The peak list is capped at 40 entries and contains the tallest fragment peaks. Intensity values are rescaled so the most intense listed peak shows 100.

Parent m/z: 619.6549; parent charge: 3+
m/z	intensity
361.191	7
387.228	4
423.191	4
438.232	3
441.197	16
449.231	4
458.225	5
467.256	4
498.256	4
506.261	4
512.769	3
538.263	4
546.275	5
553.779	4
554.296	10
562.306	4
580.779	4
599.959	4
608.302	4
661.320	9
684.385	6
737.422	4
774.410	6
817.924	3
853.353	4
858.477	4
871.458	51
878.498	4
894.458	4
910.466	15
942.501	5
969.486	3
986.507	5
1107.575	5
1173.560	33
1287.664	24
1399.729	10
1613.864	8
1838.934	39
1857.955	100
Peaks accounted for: 498.256 y3 +HWR, 661.320 y4 +Y, 774.410 y5 +L, 871.458 y6 +P, 942.501 y7 +A, 1173.560 y9 +AC[Carbamidomethyl], 1399.729 y11 +IL, 1613.864 y12 +K[hydroxyisobutyryl], 458.225 b3 +QDK[hydroxyisobutyryl], 684.385 b5 +IL, 986.507 b8 +AC[Carbamidomethyl]A, 441.197 b3-NH3, 737.422 b6-H2O, 449.231 b7-H2O++, 969.486 b8-NH3
Putative peptide: QDK[hydroxyisobutyryl]ILAC[Carbamidomethyl]APLYHWR
Assignment confidence: highly likely, 85%
Modifications: hydroxyisobutyrylation on K3 and carbamidomethylation on C7 | Precursor error: +1.4 ppm | Bond coverage: 8 of 13 | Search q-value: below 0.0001 | Protein: Integrin alpha-V (Itgav, P43406) | Position in protein: 132-145 | Observed mass: 1855.943 Da

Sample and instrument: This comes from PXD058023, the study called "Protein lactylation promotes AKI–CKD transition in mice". Sample source (organism): Mus musculus. Sample conditions: material: kidney. The protease here was trypsin. Recorded on timsTOF Pro. These are deconvoluted peaks, so an ion of higher charge, the precursor included, can appear at its 1+ m/z.